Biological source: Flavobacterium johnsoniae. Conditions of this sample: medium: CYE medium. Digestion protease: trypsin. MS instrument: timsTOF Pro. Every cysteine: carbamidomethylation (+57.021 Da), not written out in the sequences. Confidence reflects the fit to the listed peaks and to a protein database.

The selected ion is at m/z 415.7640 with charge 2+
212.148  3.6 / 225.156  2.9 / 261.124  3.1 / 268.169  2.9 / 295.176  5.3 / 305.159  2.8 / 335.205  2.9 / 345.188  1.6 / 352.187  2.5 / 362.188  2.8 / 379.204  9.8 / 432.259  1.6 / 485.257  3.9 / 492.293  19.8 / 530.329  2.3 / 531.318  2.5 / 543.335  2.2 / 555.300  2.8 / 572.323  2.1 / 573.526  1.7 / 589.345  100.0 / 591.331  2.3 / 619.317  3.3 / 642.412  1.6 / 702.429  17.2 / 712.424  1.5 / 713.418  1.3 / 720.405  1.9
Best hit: KIAASGRK 0.65
Neutral mass: 829.513 Da
Identified fragments:
- b2-NH3, 225.156
- y6²⁺, 295.176
- y6-NH3, 572.323
- y6, 589.345
- y7, 702.429